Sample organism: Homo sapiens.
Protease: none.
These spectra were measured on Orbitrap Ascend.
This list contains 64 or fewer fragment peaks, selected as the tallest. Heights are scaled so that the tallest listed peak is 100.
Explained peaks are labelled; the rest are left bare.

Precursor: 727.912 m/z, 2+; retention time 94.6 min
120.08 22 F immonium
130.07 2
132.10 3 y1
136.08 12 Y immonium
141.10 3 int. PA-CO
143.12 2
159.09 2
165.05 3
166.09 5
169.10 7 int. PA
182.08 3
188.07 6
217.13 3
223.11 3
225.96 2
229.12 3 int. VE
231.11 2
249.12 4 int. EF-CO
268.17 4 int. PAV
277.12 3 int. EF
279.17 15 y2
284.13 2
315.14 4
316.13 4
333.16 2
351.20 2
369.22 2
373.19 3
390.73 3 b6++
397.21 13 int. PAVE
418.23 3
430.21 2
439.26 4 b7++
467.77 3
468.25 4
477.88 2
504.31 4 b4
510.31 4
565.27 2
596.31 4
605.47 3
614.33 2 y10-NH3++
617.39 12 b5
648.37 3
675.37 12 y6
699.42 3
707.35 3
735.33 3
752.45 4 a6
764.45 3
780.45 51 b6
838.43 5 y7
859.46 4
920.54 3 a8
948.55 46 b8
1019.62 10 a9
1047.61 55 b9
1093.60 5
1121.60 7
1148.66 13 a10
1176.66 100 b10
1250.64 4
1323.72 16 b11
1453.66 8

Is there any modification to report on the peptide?
Negative.

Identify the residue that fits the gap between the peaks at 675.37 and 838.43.
The peaks are 163.06 apart, matching tyrosine (Y) with residue mass 163.06.

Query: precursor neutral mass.
Using (m/z − 1.00728) × 2, the mass is 1453.809 Da.

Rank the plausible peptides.
LPRHIYPAVEFL
How sure: near certain

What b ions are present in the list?
b4, b5, b6, b7, b8, b9, b10 and b11.